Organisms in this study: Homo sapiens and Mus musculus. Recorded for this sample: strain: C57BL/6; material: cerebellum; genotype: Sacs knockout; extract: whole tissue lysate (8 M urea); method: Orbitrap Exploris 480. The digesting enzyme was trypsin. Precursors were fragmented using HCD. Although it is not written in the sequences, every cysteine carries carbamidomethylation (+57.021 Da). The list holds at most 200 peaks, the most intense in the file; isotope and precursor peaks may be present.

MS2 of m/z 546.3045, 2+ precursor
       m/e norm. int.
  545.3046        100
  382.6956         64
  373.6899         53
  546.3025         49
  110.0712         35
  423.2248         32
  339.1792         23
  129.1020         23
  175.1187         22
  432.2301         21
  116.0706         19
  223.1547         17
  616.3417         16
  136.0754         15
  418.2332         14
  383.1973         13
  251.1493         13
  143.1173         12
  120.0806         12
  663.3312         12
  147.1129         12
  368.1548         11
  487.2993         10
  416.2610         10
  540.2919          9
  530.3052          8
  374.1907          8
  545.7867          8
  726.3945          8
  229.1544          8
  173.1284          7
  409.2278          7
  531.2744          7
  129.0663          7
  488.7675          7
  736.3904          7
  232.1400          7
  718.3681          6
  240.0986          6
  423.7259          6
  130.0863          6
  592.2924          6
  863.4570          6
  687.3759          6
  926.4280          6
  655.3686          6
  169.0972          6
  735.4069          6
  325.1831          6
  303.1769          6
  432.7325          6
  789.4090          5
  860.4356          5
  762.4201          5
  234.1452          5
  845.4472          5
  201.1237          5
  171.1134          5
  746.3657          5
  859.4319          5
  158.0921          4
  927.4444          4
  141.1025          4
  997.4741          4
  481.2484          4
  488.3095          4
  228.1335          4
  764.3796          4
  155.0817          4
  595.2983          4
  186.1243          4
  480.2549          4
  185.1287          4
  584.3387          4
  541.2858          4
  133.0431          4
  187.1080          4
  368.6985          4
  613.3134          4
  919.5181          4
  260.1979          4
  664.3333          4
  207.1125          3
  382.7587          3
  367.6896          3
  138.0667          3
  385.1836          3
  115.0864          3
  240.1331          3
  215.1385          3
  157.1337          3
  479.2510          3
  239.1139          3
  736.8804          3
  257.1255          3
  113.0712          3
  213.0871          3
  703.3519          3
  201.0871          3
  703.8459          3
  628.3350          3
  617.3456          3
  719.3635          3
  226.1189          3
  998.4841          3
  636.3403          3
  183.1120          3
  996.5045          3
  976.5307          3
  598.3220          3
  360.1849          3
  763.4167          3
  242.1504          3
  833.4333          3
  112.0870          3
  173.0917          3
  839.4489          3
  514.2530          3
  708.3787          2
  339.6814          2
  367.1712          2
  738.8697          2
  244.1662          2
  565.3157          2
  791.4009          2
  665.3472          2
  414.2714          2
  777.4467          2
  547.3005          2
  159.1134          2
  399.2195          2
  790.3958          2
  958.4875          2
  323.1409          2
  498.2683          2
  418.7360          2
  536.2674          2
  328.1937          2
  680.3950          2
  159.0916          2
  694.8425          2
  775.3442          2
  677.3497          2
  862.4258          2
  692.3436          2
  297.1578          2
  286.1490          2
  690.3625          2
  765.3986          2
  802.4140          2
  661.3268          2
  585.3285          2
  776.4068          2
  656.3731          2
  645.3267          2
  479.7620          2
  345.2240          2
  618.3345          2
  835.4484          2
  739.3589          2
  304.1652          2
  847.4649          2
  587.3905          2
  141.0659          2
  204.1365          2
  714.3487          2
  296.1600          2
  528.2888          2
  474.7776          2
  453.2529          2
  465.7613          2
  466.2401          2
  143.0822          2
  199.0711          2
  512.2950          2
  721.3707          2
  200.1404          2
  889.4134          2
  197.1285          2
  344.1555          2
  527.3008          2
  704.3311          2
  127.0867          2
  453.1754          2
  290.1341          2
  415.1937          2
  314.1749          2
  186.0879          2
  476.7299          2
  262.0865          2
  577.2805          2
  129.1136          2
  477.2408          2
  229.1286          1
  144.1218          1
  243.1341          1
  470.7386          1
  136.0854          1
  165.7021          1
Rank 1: HIAAFHSVLP
Confidence in the match: strong, 95%
Mods: none
Theoretical neutral mass: 1090.5924 Da
Precursor mass error: +1.9 ppm
Organism: Mus musculus
Order not shown by the fragments: H1-I2, A3-F5
Assigned peaks: 382.6956: b7 2+, 373.6899: b7-H2O 2+, 546.3025: precursor 2+, 110.0712: imm H, 423.2248: b8-H2O 2+, 339.1792: b6 2+, 432.2301: b8 2+, 116.0706: y1, 223.1547: a2, 383.1973: b7 2+ isotope, 251.1493: b2, 120.0806: imm F, 540.2919: b5, 374.1907: b7-H2O 2+ isotope, 229.1544: y2, 488.7675: b9 2+, 736.3904: a7, 423.7259: b8-H2O 2+ isotope, 863.4570: b8, 169.0972: int. SV-H2O, 432.7325: b8 2+ isotope, 845.4472: b8-H2O, 746.3657: b7-H2O, 764.3796: b7, 185.1287: int. IA, 187.1080: int. SV, 115.0864: int. AA-CO, 157.1337: int. IA-CO, 976.5307: b9, 339.6814: b6 2+ isotope, 159.1134: int. SV-CO, 677.3497: b6, 479.7620: b9-H2O 2+, 143.0822: int. AA, 512.2950: a5
Probably mixed in: KADIGVAM(+15.99)GIAGSDVSK, charge 3, m/z 545.62; its peaks: 147.1129: y1, 200.1404: b2, 234.1452: y2, 584.3387: b6, 592.2924: y6, 663.3312: y7, 802.4140: b8, 833.4333: y9, 859.4319: b9